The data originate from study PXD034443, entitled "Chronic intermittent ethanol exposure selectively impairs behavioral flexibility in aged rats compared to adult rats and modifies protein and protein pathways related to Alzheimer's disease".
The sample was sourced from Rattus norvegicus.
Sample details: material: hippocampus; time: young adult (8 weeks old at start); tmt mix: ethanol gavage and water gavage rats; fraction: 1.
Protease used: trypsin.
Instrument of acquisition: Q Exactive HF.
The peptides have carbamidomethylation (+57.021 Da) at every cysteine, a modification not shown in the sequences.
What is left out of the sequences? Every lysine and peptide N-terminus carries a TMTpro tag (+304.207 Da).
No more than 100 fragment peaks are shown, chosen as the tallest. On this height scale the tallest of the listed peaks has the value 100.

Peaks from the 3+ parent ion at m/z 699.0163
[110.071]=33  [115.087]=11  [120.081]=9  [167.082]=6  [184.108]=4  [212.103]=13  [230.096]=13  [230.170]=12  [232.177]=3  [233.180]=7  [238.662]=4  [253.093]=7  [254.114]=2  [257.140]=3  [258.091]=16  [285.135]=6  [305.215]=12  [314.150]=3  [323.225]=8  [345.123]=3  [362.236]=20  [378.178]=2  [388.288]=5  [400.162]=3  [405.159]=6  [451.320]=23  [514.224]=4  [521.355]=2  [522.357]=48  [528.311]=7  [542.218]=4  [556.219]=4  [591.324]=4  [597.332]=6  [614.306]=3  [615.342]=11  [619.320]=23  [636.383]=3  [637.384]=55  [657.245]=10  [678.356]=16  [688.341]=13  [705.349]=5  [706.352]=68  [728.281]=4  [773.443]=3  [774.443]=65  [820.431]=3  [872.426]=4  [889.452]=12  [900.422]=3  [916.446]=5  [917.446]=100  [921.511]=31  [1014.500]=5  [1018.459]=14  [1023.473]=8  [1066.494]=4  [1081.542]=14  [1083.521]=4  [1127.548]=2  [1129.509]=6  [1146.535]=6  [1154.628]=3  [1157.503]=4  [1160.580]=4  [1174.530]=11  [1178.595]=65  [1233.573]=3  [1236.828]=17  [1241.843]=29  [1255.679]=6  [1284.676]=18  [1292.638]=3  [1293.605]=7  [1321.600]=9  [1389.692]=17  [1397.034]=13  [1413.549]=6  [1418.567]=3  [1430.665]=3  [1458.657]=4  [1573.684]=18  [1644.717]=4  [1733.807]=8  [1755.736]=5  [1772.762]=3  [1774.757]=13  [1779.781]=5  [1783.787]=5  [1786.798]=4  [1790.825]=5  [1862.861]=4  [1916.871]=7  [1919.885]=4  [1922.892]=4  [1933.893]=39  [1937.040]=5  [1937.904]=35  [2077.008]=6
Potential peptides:
- GPCSPNPCFHDAK, probability 99%
Modified residues: only the fixed ones; Chemical formula: C78[13C]14H141N21[15N]4O26S2; Calculated monoisotopic mass: 2094.0272 Da; Share of listed intensity explained: 67%; Bond coverage: 11 of 12; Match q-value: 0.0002; Species: Rattus norvegicus
Assigned peaks: 451.320 [y1]; 522.357 [y2]; 637.384 [y3]; 774.443 [y4]; 921.511 [y5]; 1081.542 [y6]; 1178.595 [y7]; 1292.638 [y8]; 1389.692 [y9]; 1733.807 [y12]; 362.236 [b1]; 619.320 [b3]; 706.352 [b4]; 917.446 [b6]; 1014.500 [b7]; 1174.530 [b8]; 1321.600 [b9]; 1458.657 [b10]; 1573.684 [b11]; 1644.717 [b12]; 1160.580 [y7-H2O]; 688.341 [b4-H2O]; 900.422 [b6-NH3]; 1157.503 [b8-NH3]; 591.324 [a3]; 678.356 [a4]; 889.452 [a6]; 1146.535 [a8]; 1293.605 [a9]; 1430.665 [a10]; 184.108 [internal PN-CO]; 212.103 [internal PN]; 230.096 [internal PC-CO]; 253.093 [internal HD]; 257.140 [internal FH-CO]; 258.091 [internal PC]; 285.135 [internal FH]; 345.123 [internal PCS]; 400.162 [internal FHD]; 405.159 [internal PCF]; 542.218 [internal PCFH]; 556.219 [internal PCSPN]; 657.245 [internal PCFHD]; 728.281 [internal PCFHDA]; 110.071 [imm(H)]; 120.081 [imm(F)]; 305.215 [tag ion]